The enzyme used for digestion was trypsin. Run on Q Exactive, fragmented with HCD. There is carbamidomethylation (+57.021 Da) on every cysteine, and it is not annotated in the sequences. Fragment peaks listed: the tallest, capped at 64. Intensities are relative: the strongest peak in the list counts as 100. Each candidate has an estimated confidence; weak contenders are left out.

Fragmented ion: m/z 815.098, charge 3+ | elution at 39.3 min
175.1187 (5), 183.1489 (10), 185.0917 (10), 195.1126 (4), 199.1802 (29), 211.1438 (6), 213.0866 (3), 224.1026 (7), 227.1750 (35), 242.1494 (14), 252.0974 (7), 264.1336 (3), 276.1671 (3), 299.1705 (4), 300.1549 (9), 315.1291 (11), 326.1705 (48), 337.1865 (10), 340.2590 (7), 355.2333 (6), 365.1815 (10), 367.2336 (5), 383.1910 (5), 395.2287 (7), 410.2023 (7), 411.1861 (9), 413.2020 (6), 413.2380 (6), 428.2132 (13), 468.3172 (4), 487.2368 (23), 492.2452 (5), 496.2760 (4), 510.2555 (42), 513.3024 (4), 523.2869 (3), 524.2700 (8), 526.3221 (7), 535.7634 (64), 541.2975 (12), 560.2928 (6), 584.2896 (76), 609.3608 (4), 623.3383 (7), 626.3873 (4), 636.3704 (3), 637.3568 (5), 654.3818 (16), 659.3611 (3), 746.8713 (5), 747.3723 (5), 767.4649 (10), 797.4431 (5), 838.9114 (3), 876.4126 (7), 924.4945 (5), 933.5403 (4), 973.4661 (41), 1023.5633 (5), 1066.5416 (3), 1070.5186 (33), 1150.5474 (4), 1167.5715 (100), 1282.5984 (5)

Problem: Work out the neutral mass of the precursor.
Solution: 2442.272 Da [(m/z − 1.00728) × 3].

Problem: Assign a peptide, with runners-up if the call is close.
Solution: ILLQGEIPSPIDPPPGCVFHTR, 99%

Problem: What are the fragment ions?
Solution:
  175.1187 y(1)
  183.1489 internal IP-CO
  185.0917 internal PS
  195.1126 internal PP
  199.1802 a(2)
  211.1438 internal IP
  213.0866 internal DP
  227.1750 b(2)
  242.1494 internal LQ
  276.1671 y(2)
  299.1705 internal LQG
  300.1549 internal GEI
  315.1291 internal QGE
  326.1705 internal PID
  340.2590 b(3)
  355.2333 internal LLQ
  395.2287 internal IPSP
  410.2023 y(6)^2+
  413.2020 internal SPID
  428.2132 internal LQGE
  468.3172 b(4)
  487.2368 y(8)^2+
  510.2555 internal PSPID
  535.7634 y(9)^2+
  560.2928 y(4)
  584.2896 y(10)^2+
  626.3873 a(6)
  636.3704 b(6)-H2O
  637.3568 b(6)-NH3
  654.3818 b(6)
  659.3611 y(5)
  746.8713 y(13)^2+
  747.3723 y(13)^2+ 13C
  767.4649 b(7)
  838.9114 y(15)^2+
  876.4126 y(7)
  933.5403 b(9)-H2O
  973.4661 y(8)
  1070.5186 y(9)
  1150.5474 y(10)-NH3
  1167.5715 y(10)
  1282.5984 y(11)

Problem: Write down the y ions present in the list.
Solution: y1, y2, y4, y5, y6, y7, y8, y9, y10, y11, y13 and y15.

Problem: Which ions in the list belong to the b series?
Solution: b2, b3, b4, b6 and b7.

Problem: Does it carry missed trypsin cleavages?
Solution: Zero missed sites.

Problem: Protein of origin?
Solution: Oligopeptide transport ATP-binding protein AppF (COPRO5265_0640, B5Y898, Coprothermobacter proteolyticus), residues 273 to 294.